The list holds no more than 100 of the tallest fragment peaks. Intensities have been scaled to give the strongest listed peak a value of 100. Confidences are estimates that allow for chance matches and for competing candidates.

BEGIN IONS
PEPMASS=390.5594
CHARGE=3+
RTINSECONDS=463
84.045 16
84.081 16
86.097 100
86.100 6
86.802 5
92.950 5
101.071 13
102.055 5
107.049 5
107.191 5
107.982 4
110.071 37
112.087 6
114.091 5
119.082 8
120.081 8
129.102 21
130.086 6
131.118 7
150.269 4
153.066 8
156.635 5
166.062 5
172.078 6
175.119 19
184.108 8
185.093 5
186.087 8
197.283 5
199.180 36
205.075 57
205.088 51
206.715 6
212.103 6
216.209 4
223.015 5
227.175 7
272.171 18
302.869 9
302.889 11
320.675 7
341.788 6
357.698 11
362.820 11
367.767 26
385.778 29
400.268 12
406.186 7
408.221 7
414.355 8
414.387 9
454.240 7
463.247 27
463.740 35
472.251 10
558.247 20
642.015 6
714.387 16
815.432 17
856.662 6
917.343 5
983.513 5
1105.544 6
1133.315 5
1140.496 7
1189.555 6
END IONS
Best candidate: LLQTGQEKPR - high
Modified residues: none; Monoisotopic mass: 1168.6564 Da; Backbone bonds with an ion: 6 of 9; Protein's organism: Mus musculus; Neutral mass: 1168.656 Da
Interpreted peaks: 175.119 [y1], 272.171 [y2], 400.268 [y3], 714.387 [y6], 357.698 [y6++], 815.432 [y7], 408.221 [y7++], 472.251 [y8++], 227.175 [b2], 320.675 [y5-NH3++], 463.247 [y8-H2O++], 463.740 [y8-NH3++], 199.180 [a2], 84.045 [immonium E-H2O], 84.081 [immonium K-NH3], 86.097 [immonium L/I], 101.071 [immonium Q], 102.055 [immonium E], 112.087 [immonium R-NH3]

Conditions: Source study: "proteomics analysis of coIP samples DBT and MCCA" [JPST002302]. The sample derives from Mus musculus. Peptides were generated by digestion with trypsin. Spectra were recorded on Q Exactive using HCD fragmentation.